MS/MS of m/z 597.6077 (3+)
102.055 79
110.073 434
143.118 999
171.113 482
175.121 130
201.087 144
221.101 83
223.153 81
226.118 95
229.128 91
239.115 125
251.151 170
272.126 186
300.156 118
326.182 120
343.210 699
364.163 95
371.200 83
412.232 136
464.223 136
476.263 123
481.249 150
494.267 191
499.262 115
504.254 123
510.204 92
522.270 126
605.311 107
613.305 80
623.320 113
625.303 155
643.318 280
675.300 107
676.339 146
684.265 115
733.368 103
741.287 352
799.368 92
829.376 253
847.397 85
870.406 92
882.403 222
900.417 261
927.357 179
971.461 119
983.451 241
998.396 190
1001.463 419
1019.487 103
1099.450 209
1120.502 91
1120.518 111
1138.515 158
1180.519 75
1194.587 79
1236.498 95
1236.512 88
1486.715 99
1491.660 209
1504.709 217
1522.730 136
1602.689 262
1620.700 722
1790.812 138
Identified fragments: y1 +R at 175.121 | y3 +PA at 343.210 | y4 +S[Phospho] at 510.204 | y6 +SS at 684.265 | y7 +G at 741.287 | y9 +GE at 927.357 | y10 +A at 998.396 | y11 +T at 1099.450 | y12 +H at 1236.498 | y13^2+ +L at 675.300 | y15 +AA at 1491.660 | y16 +E at 1620.700 | b2 +AV at 171.113 | b3 +E at 300.156 | b4 +A at 371.200 | b13 at 1194.587 | y2-NH3 at 229.128 | y3-NH3 at 326.182 | y4-H3PO4 at 412.232 | y5-H3PO4 at 499.262 | y7-H3PO4 at 643.318 | y9-H3PO4 at 829.376 | y10-H3PO4 at 900.417 | y11-H3PO4 at 1001.463 | y12-H3PO4 at 1138.515 | y16-H3PO4 at 1522.730 | y16-H2O at 1602.689 | a2 at 143.118 | precursor at 1790.812 | int. EA at 201.087 | int. HT at 239.115 | int. LH at 251.151 | int. EAA at 272.126 | imm E at 102.055 | imm H at 110.073
Possible peptides: {"AVEAALHTAGEGSSS[Phospho]PAR": 0.98}
Mods: phosphorylation on S15
Bond coverage: 14 of 17
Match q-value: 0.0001
Neutral mass: 1789.801 Da
Order not shown by the fragments: A1-V2, G10-E11, P16-A17

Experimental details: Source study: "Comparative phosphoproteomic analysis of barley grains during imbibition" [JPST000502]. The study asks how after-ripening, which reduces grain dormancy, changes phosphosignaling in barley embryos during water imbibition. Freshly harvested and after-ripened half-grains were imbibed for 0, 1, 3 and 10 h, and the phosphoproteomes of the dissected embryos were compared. Digestion of the proteins employed trypsin. The mass spectrometer was TripleTOF 5600.